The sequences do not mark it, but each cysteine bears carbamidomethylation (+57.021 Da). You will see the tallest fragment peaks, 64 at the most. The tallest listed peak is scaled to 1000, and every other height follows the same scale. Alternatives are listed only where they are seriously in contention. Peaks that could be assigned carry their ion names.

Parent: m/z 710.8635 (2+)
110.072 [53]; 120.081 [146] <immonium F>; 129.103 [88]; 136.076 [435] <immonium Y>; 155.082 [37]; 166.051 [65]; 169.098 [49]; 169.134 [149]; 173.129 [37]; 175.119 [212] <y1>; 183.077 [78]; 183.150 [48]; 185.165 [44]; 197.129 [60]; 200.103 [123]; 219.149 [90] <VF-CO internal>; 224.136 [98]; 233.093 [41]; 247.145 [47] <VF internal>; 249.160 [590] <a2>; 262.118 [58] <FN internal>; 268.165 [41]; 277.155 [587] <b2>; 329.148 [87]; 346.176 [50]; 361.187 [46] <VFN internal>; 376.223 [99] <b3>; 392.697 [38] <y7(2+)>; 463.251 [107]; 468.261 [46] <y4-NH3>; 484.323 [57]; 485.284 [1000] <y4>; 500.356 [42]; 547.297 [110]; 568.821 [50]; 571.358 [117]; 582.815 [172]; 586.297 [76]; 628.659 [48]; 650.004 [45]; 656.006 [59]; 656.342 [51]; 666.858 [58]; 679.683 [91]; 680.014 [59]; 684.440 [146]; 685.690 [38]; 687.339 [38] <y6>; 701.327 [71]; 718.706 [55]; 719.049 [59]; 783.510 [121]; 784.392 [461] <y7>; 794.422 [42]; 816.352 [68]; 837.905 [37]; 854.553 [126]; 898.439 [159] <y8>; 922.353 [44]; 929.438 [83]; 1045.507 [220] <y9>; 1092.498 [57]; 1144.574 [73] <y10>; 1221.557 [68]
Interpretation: YLVFNPSDPNVR, probability 0.99
Molecular formula: C65H97N17O19
Theoretical neutral mass: 1419.7147 Da
Share of listed intensity explained: 57%
Backbone bonds with an ion: 7 of 11
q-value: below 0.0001
Precursor neutral mass: 1419.712 Da
Order not fixed by the main ion series: Y1-L2, S7-D8, P9-V11

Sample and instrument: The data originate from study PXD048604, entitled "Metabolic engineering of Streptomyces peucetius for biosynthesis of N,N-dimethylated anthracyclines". The specimen is from Streptomyces peucetius subsp. caesius. Digestion was done with trypsin. For these measurements the instrument was Q Exactive HF and fragmentation was done by HCD.